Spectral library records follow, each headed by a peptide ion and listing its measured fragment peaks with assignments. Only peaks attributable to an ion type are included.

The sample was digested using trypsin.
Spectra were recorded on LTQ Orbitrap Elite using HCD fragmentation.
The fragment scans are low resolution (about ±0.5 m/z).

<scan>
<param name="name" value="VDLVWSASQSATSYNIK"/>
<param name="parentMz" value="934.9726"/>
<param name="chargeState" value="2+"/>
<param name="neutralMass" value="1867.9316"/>
<m_z>159.06 215.09 300.14 328.21 374.23 399.25 427.26 537.34 613.40 624.46 725.34 753.52 796.49 883.48 884.50 1011.62 1098.59 1099.54 1169.65 1170.62 1256.67 1257.63 1442.77 1443.78</m_z>
<h>163 212 122 999 130 235 272 232 131 318 261 119 238 298 119 152 540 165 336 139 823 377 795 345</h>
<ion>"immonium W" "b2" "a3" "b3" "y3" "a4" "b4" "y4" "b5" "y5" "y6" "b7-H2O" "y7" "y8" "y8 isotope" "y9" "y10" "y10 isotope" "y11" "y11 isotope" "y12" "y12 isotope" "y13" "y13 isotope"</ion>
</scan>
Confidence in the match: firm

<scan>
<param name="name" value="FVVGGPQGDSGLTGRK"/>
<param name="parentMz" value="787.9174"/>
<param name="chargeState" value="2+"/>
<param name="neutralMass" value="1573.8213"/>
<m_z>219.11 247.12 346.14 360.15 461.28 558.31 586.77 615.46 631.37 656.11 665.08 714.57 718.45 719.45 779.16 890.50 891.56 1018.59 1115.66 1116.64 1172.65 1173.63 1229.67 1230.73 1328.77 1329.85</m_z>
<h>531 458 69 81 130 428 200 730 70 169 999 132 377 89 102 312 95 71 319 129 198 92 634 216 248 138</h>
<ion>"a2" "b2" "b3" "y3" "y4" "y11 2+" "y12 2+" "y13 2+" "y6" "y14-H2O 2+" "y14 2+" "y15 2+" "y7" "y7 isotope" "precursor-H2O 2+" "y9" "y9 isotope" "y10" "y11" "y11 isotope" "y12" "y12 isotope" "y13" "y13 isotope" "y14" "y14 isotope"</ion>
</scan>
Confidence in the match: firm

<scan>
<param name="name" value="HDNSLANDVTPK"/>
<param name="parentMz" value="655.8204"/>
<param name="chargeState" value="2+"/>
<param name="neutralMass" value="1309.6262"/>
<m_z>129.07 147.06 226.11 244.19 253.11 345.30 426.33 436.23 444.28 454.19 534.30 539.30 567.29 638.34 647.11 867.34 938.45 966.53 1049.57 1058.61 1059.59 1067.54 1068.44 1173.64</m_z>
<h>190 129 156 999 441 314 95 114 159 104 120 100 204 317 306 341 97 206 158 185 104 189 144 267</h>
<ion>"y1-H2O" "y1" "y2-H2O" "y2" "b2" "y3" "y4-H2O" "b4-H2O" "y4" "b4" "b10 2+" "a5" "b5" "b6" "precursor-H2O 2+" "b8" "a9" "b9" "b10-H2O" "y10" "y10 isotope" "b10" "b10 isotope" "y11"</ion>
</scan>
Confidence in the match: firm